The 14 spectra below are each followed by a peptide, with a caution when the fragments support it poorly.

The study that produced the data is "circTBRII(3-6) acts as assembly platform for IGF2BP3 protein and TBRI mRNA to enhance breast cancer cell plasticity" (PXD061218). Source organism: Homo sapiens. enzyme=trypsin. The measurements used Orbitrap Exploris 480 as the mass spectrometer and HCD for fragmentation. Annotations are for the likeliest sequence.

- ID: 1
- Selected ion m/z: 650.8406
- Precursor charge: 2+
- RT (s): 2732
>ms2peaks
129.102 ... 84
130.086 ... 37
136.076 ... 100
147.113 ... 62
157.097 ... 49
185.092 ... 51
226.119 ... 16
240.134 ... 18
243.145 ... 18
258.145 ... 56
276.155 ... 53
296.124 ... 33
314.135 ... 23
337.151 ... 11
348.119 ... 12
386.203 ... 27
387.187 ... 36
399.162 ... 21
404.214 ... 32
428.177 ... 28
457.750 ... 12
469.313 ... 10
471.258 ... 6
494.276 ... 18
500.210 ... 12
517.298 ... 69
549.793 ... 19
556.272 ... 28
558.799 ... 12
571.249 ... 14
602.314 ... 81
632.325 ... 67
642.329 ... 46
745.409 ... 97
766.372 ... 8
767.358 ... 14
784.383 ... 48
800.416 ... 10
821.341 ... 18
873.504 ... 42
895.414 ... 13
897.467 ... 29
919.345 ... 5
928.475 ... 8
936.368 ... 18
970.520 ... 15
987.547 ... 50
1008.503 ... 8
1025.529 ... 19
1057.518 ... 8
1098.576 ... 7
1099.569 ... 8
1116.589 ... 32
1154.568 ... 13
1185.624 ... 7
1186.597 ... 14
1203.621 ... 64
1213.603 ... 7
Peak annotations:
y1 +K 147.113
y2 +E 276.155
y3 +Q 404.214
y5 +TP 602.314
b8 800.416
b9 +P 897.467
b10 +Q 1025.529
b11 +E 1154.568
y1-H2O 129.102
y1-NH3 130.086
y2-H2O 258.145
y3-H2O 386.203
y3-NH3 387.187
b10-NH3 1008.503
precursor-NH3²⁺ 642.329
int. SEP-H2O 296.124
int. SEP 314.135
Top candidate: GLKSEPSTPQEK
Confidence in the match: fairly high, 90%
Next best: none
Cleavages seen: 5 of 11
Species: Homo sapiens
Residues the ladder does not order: G1-S7

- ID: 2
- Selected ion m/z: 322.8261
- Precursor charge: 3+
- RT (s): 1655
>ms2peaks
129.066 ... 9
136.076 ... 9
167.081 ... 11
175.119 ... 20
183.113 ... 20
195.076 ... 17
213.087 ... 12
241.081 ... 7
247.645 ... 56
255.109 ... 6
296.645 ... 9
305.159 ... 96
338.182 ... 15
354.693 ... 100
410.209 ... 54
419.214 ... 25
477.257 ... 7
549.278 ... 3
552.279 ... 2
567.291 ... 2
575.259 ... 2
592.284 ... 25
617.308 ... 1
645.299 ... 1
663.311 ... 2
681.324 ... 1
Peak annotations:
y1 +R 175.119
y2 +Y 338.182
y3²⁺ +R 247.645
y4²⁺ +D 305.159
y5²⁺ +V 354.693
y6²⁺ +E 419.214
y3-NH3 477.257
y4-NH3 592.284
y4-NH3²⁺ 296.645
y6-H2O²⁺ 410.209
b2-H2O 241.081
immonium Y 136.076
Top candidate: EEVDRYR
Confidence in the match: high, 99%
Next best: none
Cleavages seen: 6 of 6
Species: Homo sapiens
Residues the ladder does not order: none

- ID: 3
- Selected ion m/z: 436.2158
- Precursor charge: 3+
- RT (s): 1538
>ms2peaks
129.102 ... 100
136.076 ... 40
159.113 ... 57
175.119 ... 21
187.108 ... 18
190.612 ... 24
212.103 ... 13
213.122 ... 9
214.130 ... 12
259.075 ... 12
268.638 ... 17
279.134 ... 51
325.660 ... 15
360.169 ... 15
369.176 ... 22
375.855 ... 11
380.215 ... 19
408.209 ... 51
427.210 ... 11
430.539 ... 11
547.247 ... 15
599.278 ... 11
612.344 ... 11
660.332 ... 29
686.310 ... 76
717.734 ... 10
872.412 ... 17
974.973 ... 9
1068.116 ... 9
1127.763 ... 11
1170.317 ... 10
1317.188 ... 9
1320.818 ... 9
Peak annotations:
y2 +PY 279.134
b2 +RG 214.130
b4 +GH 408.209
b5²⁺ +Q 268.638
b6²⁺ +N 325.660
b7²⁺ +S 369.176
b7-H2O²⁺ 360.169
a4 380.215
precursor-NH3³⁺ 430.539
immonium Y 136.076
Top candidate: RGGHQNSYKPY
Confidence in the match: high, 99%
Next best: none
Cleavages seen: 6 of 10
Species: Homo sapiens
Residues the ladder does not order: R1-G2, G3-H4, Y8-K9, P10-Y11

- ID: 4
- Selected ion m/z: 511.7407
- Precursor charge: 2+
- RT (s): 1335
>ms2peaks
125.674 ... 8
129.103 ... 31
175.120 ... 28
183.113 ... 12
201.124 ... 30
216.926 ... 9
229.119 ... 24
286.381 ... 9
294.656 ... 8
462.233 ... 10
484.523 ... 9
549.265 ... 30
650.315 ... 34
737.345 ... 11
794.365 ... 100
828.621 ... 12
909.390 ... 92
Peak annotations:
y1 +R 175.120
y4 +SAE 462.233
y5 +S 549.265
y6 +T 650.315
y7 +S 737.345
y8 +G 794.365
y9 +D 909.390
b2 +ID 229.119
a2 201.124
Top candidate: IDGSTSSAER
Confidence in the match: high, 99%
Next best: none
Cleavages seen: 7 of 9
Species: Homo sapiens
Residues the ladder does not order: S7-E9

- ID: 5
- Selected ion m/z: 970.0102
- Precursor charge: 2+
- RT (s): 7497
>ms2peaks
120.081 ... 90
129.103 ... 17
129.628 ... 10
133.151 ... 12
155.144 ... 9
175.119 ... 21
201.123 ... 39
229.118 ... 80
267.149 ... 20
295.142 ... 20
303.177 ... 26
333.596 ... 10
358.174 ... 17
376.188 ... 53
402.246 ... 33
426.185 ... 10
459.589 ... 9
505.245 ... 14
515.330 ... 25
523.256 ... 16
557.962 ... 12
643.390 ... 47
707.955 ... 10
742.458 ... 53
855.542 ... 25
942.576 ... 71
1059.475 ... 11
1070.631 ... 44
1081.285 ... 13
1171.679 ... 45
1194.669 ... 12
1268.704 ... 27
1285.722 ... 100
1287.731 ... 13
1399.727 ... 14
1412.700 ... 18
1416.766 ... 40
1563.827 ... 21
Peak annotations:
y1 +R 175.119
y2 +Q 303.177
y3 +V 402.246
y4 +L 515.330
y5 +Q 643.390
y6 +V 742.458
y7 +I 855.542
y8 +S 942.576
y9 +Q 1070.631
y10 +T 1171.679
y11 +N 1285.722
y12 +M 1416.766
y13 +F 1563.827
b2 +EV 229.118
b3 +F 376.188
b4 +F 523.256
y11-NH3 1268.704
y12-NH3 1399.727
b3-H2O 358.174
b4-H2O 505.245
a2 201.123
int. FF-CO 267.149
int. FF 295.142
int. FFM 426.185
immonium F 120.081
Top candidate: EVFFMNTQSIVQLVQR
Confidence in the match: high, 99%
Next best: none
Cleavages seen: 14 of 15
Species: Homo sapiens
Residues the ladder does not order: E1-V2

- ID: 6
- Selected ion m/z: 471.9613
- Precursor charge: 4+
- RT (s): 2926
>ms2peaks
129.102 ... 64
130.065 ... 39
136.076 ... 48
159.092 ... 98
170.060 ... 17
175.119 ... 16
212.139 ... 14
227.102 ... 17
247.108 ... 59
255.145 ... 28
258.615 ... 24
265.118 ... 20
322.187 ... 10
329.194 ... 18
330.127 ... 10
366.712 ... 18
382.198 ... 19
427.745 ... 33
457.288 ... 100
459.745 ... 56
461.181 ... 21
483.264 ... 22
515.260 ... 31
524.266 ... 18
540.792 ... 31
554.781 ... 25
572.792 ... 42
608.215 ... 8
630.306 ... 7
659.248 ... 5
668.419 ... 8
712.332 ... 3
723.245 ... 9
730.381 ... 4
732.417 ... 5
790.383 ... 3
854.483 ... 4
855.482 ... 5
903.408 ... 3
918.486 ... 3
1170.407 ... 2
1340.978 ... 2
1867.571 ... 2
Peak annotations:
y4 457.288
y6 +M[+15.9949]K 732.417
y6²⁺ 366.712
y8 +GE 918.486
y8²⁺ 459.745
y9²⁺ +E 524.266
y10²⁺ +P 572.792
y10³⁺ 382.198
y11²⁺ +D 630.306
y1-H2O 129.102
y6-CH4SO 668.419
y8-CH4SO 854.483
y8-CH4SO²⁺ 427.745
y9-H2O²⁺ 515.260
y10-CH4SO²⁺ 540.792
b3-H2O 461.181
b4-H2O 608.215
b5-H2O 723.245
a2 265.118
int. PE 227.102
immonium Y 136.076
immonium W 159.092
Top candidate: EYWM[+15.9949]DPEGEM[+15.9949]KPGRK
Confidence in the match: fairly high, 90%
Next best: none
Cleavages seen: 6 of 14
Species: Homo sapiens
Residues the ladder does not order: E1-M4, G8-E9, M10-K11, P12-K15

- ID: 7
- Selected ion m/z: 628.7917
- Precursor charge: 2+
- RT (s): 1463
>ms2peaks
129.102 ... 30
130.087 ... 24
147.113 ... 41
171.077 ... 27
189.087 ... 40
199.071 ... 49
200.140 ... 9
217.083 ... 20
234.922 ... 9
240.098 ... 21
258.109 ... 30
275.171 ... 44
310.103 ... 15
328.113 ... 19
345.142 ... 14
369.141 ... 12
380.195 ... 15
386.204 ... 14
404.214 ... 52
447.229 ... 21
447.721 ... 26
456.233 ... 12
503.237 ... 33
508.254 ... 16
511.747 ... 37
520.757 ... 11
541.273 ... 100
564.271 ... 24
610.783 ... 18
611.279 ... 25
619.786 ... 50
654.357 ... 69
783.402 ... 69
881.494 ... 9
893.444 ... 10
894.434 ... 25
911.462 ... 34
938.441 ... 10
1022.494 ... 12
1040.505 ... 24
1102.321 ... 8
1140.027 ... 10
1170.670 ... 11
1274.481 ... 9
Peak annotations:
y1 +K 147.113
y3 +GA 275.171
y4 +E 404.214
y5 +H 541.273
y6 +L 654.357
y7 +E 783.402
y8 +Q 911.462
y8²⁺ 456.233
y9 +E 1040.505
y9²⁺ 520.757
y10²⁺ +S 564.271
b2 +ES 217.083
y1-H2O 129.102
y1-NH3 130.087
y2-H2O 200.140
y4-H2O 386.204
y8-H2O 893.444
y8-NH3 894.434
y8-H2O²⁺ 447.229
y8-NH3²⁺ 447.721
y9-H2O 1022.494
y9-H2O²⁺ 511.747
b2-H2O 199.071
b3-H2O 328.113
a2 189.087
precursor-H2O²⁺ 619.786
int. EQ-H2O 240.098
int. EQ 258.109
int. SEQ 345.142
int. ELH 380.195
int. QELH 508.254
Top candidate: ESEQELHEGAK
Confidence in the match: high, 99%
Next best: none
Cleavages seen: 9 of 10
Species: Homo sapiens
Residues the ladder does not order: G9-A10

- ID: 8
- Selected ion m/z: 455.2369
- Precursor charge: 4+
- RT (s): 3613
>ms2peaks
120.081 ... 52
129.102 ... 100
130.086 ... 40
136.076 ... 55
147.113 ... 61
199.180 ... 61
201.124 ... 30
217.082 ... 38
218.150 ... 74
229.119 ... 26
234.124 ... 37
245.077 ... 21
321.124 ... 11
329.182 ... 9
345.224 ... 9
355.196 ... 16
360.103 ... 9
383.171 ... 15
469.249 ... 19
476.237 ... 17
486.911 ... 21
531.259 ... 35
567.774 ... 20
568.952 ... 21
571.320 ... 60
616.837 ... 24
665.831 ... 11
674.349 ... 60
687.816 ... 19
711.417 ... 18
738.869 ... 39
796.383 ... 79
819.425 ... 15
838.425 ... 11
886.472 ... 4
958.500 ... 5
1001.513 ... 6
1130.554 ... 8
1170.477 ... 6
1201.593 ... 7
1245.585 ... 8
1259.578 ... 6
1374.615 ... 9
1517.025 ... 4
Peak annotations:
y1 +K 147.113
y2 +A 218.150
y4 +EE 476.237
y7 +PFV 819.425
y10²⁺ +EKR 616.837
y11²⁺ +D 674.349
y12²⁺ +E 738.869
y13²⁺ +D 796.383
y13³⁺ 531.259
y14³⁺ +L 568.952
y1-H2O 129.102
y1-NH3 130.086
y2-NH3 201.124
y3-H2O 329.182
y8-NH3 958.500
y11-NH3²⁺ 665.831
a2 199.180
int. DE-CO 217.082
int. LD 229.119
int. DE 245.077
int. DED 360.103
immonium F 120.081
Top candidate: LLDEDEKRPFVEEAK
Confidence in the match: high, 99%
Next best: none
Cleavages seen: 9 of 14
Species: Homo sapiens
Residues the ladder does not order: E6-R8, P9-V11

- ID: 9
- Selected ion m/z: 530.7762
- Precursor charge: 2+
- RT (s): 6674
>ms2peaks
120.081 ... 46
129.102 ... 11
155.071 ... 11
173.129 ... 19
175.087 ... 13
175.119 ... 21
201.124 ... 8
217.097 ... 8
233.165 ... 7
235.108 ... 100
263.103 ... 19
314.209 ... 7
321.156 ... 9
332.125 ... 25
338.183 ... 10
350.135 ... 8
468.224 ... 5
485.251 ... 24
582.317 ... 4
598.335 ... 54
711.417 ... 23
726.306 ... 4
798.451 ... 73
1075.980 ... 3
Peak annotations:
y1 +R 175.119
y2 +Y 338.183
y3 +F 485.251
y4 +L 598.335
y5 +I 711.417
y6 +S 798.451
b2 +DF 263.103
b3 +S 350.135
y2-NH3 321.156
y3-NH3 468.224
b3-H2O 332.125
a2 235.108
int. SI-CO 173.129
int. SI 201.124
int. SIL 314.209
immonium F 120.081
Top candidate: DFSILFYR
Confidence in the match: high, 99%
Next best: none
Cleavages seen: 6 of 7
Species: Homo sapiens
Residues the ladder does not order: D1-F2

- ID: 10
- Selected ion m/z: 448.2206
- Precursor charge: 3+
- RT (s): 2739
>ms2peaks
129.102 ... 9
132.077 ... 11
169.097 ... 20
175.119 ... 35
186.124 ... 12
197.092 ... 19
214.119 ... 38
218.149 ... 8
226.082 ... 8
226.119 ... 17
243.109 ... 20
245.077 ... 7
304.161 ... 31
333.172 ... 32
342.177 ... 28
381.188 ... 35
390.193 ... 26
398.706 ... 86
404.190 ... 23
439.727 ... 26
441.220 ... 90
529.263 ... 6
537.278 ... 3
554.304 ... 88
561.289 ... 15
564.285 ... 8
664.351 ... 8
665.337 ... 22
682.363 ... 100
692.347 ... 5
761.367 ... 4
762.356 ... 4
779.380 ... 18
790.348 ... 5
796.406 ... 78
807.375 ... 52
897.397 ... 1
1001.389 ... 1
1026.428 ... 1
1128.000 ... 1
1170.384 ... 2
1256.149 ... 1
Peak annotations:
y1 +R 175.119
y2 +E 304.161
y7 807.375
y7²⁺ 404.190
y9²⁺ +HL 529.263
y7-NH3 790.348
Top candidate: DGIHLALGM[+15.9949]DER
Confidence in the match: fairly high, 85%
Next best: anything else (very low, 15%)
Cleavages seen: 4 of 11
Species: Homo sapiens
Residues the ladder does not order: D1-I3, H4-L5, A6-D10

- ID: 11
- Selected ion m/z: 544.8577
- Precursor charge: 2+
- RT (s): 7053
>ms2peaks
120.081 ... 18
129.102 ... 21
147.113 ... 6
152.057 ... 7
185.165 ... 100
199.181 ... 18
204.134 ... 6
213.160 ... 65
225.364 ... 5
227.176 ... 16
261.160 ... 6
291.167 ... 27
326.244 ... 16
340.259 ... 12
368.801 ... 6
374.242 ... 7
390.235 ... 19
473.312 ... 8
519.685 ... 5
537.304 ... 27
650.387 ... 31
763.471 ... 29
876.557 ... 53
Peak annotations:
y1 +K 147.113
y2 +G 204.134
y3 +S 291.167
y4 +V 390.235
y5 +F 537.304
y6 +I 650.387
y7 +L 763.471
y8 +L 876.557
b2 +IV 213.160
b3 +L 326.244
y1-H2O 129.102
a2 185.165
int. LL-CO 199.181
int. LL 227.176
int. IF 261.160
int. LLI 340.259
int. LIF 374.242
int. LIFV 473.312
immonium F 120.081
Top candidate: IVLLIFVSGK
Confidence in the match: high, 99%
Next best: none
Cleavages seen: 8 of 9
Residues the ladder does not order: I1-V2

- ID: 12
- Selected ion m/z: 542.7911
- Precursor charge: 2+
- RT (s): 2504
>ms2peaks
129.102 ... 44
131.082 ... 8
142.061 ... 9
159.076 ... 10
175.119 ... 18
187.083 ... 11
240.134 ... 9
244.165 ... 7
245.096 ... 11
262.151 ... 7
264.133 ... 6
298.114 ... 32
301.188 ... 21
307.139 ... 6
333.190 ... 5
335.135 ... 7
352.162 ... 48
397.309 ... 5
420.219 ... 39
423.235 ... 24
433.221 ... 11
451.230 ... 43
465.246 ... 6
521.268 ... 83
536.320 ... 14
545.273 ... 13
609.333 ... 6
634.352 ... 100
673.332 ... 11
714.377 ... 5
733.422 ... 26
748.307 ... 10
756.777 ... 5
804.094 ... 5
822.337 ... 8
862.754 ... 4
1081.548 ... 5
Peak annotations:
y1 +R 175.119
y3 +FE 451.230
b4 521.268
b5 +L 634.352
y3-H2O 433.221
Top candidate: KTQYLFER
Confidence in the match: medium, 65%
Next best: anything else (very low, 35%)

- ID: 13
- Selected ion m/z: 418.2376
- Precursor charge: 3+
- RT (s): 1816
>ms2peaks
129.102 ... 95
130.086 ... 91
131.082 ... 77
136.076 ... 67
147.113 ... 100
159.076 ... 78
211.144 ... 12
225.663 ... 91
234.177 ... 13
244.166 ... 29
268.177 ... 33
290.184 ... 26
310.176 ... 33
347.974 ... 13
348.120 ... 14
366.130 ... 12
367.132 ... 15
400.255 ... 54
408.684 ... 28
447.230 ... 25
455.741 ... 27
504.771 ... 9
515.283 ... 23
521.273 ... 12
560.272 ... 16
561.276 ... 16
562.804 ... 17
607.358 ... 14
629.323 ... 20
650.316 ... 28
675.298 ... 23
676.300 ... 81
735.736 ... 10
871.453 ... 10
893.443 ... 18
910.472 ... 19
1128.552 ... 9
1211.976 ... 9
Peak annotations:
y1 +K 147.113
y4 +GPV 400.255
y5 +D 515.283
y6 +N 629.323
y8 +LE 871.453
y10²⁺ +RP 562.804
b8 910.472
b8²⁺ 455.741
y1-H2O 129.102
y1-NH3 130.086
b2-NH3 268.177
b5-NH3 607.358
b8-NH3 893.443
b8-NH3²⁺ 447.230
Top candidate: KRPLENDGPVK
Confidence in the match: high, 99%
Next best: none
Cleavages seen: 7 of 10
Species: Homo sapiens
Residues the ladder does not order: R2-P3, L4-E5, P9-V10

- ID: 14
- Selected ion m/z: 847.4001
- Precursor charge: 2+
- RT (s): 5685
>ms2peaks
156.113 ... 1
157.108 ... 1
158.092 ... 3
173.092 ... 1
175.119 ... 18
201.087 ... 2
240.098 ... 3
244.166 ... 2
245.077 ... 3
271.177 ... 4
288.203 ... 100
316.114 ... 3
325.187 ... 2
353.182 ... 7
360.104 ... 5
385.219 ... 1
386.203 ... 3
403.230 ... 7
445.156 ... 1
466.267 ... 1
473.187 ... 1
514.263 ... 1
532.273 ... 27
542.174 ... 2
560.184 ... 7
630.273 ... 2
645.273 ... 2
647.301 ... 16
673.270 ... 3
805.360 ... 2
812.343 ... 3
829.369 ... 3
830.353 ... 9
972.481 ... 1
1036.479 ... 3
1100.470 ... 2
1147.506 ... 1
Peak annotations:
y2 +PK 244.166
y9 1100.470
b2 +[-17.0265]-QQ 240.098
b3 +L 353.182
b4 +L 466.267
y9-CH4SO 1036.479
a3 325.187
Top candidate: [-17.0265]-QQLLQGYDM[+15.9949]LM[+15.9949]NPK
Confidence in the match: fairly high, 90%
Next best: none
Cleavages seen: 5 of 13
Species: Homo sapiens
Residues the ladder does not order: Q1-Q2, G6-N12, P13-K14